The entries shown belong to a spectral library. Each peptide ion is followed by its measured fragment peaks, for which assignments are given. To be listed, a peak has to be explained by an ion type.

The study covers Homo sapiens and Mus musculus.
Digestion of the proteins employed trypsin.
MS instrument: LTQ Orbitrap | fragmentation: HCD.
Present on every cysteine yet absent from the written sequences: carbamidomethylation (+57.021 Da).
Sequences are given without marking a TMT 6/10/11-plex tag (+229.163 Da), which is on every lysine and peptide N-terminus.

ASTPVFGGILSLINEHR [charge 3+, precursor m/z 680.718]
110.071	10	imm. H
120.081	45	imm. F
175.119	28	y1
201.123	7	int LS
205.097	11	int FG
230.170	12	tag ion
262.118	14	int FGG
295.151	8	y2-NH3
301.207	8	b1
312.177	32	y2
388.239	12	b2
461.292	10	a3
471.276	20	b3-H2O
489.286	86	b3
538.236	8	y4-NH3
555.262	24	y4
657.412	27	a5
668.346	34	y5
685.407	96	b5
781.430	22	y6
804.480	7	a6
832.475	17	b6
851.437	8	y7-NH3
868.462	76	y7
889.496	20	b7
918.522	7	a8
946.517	100	b8
981.545	56	y8
1059.601	11	b9
1151.651	8	y10
1208.671	20	y11
1355.739	11	y12
Certainty: 99%

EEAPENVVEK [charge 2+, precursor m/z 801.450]
230.170	100	tag ion
331.217	16	a1
341.145	16	int PEN
359.212	27	b1
376.276	28	y1
440.213	8	int PENV
460.260	18	a2
488.255	51	b2
505.318	14	y2
531.297	13	a3
559.292	26	b3
604.386	12	y3
785.386	8	b5
817.497	6	y5
871.435	6	a6
899.430	24	b6
998.498	8	b7
1043.591	13	y7
Certainty: 90%

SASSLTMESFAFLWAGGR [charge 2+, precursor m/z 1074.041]
120.081	17	imm. F
159.092	13	imm. W
175.119	16	y1
230.170	100	tag ion
289.207	8	a1
317.202	23	b1
360.244	16	a2
388.239	23	b2
447.277	10	a3
475.270	15	b3
534.309	9	a4
544.292	7	b4-H2O
562.302	34	b4
647.393	8	a5
675.385	25	b5
776.432	22	b6
907.471	9	b7
1036.512	10	b8
1105.538	13	b9-H2O
1111.558	15	y10
1123.545	9	b9
1371.649	12	y12
1472.690	12	y13
Certainty: 99%